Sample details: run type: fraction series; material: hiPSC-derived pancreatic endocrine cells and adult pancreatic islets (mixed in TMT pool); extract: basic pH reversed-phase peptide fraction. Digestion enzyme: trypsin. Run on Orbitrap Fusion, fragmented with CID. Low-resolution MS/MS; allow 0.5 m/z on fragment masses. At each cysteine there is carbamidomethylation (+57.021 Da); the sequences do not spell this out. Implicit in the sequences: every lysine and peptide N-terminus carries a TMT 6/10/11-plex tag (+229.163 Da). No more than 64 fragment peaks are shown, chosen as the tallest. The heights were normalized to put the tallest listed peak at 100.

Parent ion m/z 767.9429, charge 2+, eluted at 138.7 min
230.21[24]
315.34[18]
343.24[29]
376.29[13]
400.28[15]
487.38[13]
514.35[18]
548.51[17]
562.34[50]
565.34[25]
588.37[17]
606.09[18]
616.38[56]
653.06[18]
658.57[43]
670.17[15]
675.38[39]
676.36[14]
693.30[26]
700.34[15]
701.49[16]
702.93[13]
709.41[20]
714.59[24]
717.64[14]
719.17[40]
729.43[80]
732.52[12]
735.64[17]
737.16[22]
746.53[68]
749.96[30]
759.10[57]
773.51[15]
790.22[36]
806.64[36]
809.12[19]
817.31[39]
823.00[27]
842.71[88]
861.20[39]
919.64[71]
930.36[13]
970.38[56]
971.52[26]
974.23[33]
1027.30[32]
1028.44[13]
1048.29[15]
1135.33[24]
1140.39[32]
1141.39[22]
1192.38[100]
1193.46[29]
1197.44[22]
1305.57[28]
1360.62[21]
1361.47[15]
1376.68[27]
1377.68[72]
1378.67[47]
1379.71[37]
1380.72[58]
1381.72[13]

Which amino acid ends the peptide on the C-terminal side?
Residue: arginine (R).

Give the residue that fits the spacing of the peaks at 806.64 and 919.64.
The gap equals 113.00 and corresponds to leucine or isoleucine (L/I), which has a residue mass of 113.08.

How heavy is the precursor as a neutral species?
Subtract 1.00728 from the m/z and multiply the result by 2: 1533.871 Da.

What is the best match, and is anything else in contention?
1. LGSELIQGLGYR - very strong

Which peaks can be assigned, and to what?
315.34 = a1 | 343.24 = b1 | 400.28 = b2 | 487.38 = b3 | 565.34 = y5 | 588.37 = a4 | 616.38 = b4 | 693.30 = y6 | 701.49 = a5 | 729.43 = b5 | 759.10 = precursor-H2O++ | 806.64 = y7 | 842.71 = b6 | 919.64 = y8 | 970.38 = b7 | 971.52 = b7 isotope | 1192.38 = y11 | 1193.46 = y11 isotope | 1360.62 = b11 | 1361.47 = b11 isotope

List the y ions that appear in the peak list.
y5, y6, y7, y8 and y11.

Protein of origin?
Cell surface hyaluronidase CEMIP2 (CEMIP2, Q9UHN6), residues 334 to 345.

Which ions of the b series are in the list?
b1, b2, b3, b4, b5, b6, b7 and b11.